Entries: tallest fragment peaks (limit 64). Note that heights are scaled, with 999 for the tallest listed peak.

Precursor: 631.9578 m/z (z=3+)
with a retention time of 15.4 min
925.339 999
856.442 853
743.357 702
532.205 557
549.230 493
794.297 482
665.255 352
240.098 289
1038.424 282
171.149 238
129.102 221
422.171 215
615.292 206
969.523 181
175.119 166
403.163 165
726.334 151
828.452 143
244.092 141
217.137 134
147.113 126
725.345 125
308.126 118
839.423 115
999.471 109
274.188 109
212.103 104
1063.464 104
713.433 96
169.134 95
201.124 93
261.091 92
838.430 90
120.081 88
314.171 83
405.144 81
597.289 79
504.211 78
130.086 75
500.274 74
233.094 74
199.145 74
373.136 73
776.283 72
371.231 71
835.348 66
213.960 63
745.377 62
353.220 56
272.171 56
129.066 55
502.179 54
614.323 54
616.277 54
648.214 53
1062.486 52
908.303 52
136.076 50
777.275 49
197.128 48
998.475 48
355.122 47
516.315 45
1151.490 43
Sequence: KLEEDQIIMEDQNC[+58.0055]K
Estimated confidence: 0.90
Other contenders: none close
Protein's organism: Mus musculus
Explained peaks: 129.102: y1-H2O, 130.086: y1-NH3, 147.113: y1, 233.094: int ME-CO, 244.092: int DQ, 261.091: int ME, 308.126: y2, 353.220: b3-H2O, 355.122: int EDQ-H2O, 371.231: b3, 373.136: int EDQ, 405.144: y3-NH3, 422.171: y3, 500.274: b4, 502.179: int EEDQ, 597.289: b5-H2O, 665.255: y5, 725.345: b6-H2O, 726.334: b6-NH3, 743.357: b6, 776.283: y6-H2O, 777.275: y6-NH3, 794.297: y6, 828.452: a7, 838.430: b7-H2O, 856.442: b7, 925.339: y7, 969.523: b8, 1038.424: y8

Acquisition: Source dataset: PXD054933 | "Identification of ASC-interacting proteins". Organism(s): Mus musculus. Sample details: material: bone marrow-derived macrophages; genotype: Asc knockout; treatment: LPS plus ATP; dose: LPS 500 ng/mL, ATP 5 mM; extract: anti-ASC immunoprecipitation. Peptides were generated by digestion with trypsin. Note that the data were acquired on Q Exactive HF with HCD fragmentation.